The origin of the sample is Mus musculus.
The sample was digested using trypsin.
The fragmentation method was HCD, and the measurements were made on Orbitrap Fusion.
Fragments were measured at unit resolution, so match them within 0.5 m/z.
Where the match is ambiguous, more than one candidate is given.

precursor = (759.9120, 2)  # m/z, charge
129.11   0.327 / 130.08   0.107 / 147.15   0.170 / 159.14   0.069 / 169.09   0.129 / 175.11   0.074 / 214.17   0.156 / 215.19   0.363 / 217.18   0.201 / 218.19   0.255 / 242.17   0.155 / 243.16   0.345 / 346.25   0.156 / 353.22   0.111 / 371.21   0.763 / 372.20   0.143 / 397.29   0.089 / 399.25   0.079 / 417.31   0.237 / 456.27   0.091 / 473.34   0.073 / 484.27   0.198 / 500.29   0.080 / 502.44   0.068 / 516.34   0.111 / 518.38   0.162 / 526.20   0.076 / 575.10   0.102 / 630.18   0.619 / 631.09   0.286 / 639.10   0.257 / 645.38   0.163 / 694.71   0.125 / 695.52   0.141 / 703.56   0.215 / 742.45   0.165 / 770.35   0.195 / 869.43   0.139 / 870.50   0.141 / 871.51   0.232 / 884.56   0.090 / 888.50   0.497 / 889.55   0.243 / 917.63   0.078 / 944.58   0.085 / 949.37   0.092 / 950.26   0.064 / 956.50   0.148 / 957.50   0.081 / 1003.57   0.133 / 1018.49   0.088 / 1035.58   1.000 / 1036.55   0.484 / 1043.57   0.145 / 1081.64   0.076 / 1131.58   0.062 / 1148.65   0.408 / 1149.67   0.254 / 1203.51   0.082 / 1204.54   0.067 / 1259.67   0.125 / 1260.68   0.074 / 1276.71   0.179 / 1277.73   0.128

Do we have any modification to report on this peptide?
Nope.

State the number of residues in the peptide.
13 residues.

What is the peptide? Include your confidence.
LEQLFQDEVAKAK 99%

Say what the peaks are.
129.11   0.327 [y1-H2O+] / 130.08   0.107 [none] / 147.15   0.170 [y1+] / 159.14   0.069 [none] / 169.09   0.129 [none] / 175.11   0.074 [none] / 214.17   0.156 [none] / 215.19   0.363 [a2+] / 217.18   0.201 [none] / 218.19   0.255 [y2+] / 242.17   0.155 [none] / 243.16   0.345 [b2+] / 346.25   0.156 [y3+] / 353.22   0.111 [b3-H2O+] / 371.21   0.763 [b3+] / 372.20   0.143 [b3+ isotope] / 397.29   0.089 [none] / 399.25   0.079 [y4-H2O+] / 417.31   0.237 [y4+] / 456.27   0.091 [a4+] / 473.34   0.073 [none] / 484.27   0.198 [b4+] / 500.29   0.080 [none] / 502.44   0.068 [none] / 516.34   0.111 [y5+] / 518.38   0.162 [y9++] / 526.20   0.076 [none] / 575.10   0.102 [y10++] / 630.18   0.619 [none] / 631.09   0.286 [none] / 639.10   0.257 [y11++] / 645.38   0.163 [y6+] / 694.71   0.125 [none] / 695.52   0.141 [none] / 703.56   0.215 [y12++] / 742.45   0.165 [y7-H2O+ or b6-NH3+] / 770.35   0.195 [none] / 869.43   0.139 [none] / 870.50   0.141 [y8-H2O+] / 871.51   0.232 [y8-NH3+] / 884.56   0.090 [none] / 888.50   0.497 [y8+] / 889.55   0.243 [y8+ isotope] / 917.63   0.078 [none] / 944.58   0.085 [none] / 949.37   0.092 [none] / 950.26   0.064 [none] / 956.50   0.148 [none] / 957.50   0.081 [none] / 1003.57   0.133 [b8+] / 1018.49   0.088 [none] / 1035.58   1.000 [y9+] / 1036.55   0.484 [y9+ isotope] / 1043.57   0.145 [none] / 1081.64   0.076 [none] / 1131.58   0.062 [y10-NH3+] / 1148.65   0.408 [y10+] / 1149.67   0.254 [y10+ isotope] / 1203.51   0.082 [none] / 1204.54   0.067 [none] / 1259.67   0.125 [y11-NH3+] / 1260.68   0.074 [y11-NH3+ isotope] / 1276.71   0.179 [y11+] / 1277.73   0.128 [y11+ isotope]

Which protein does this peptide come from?
Plectin (Plec, Q9QXS1), residues 2661 to 2673.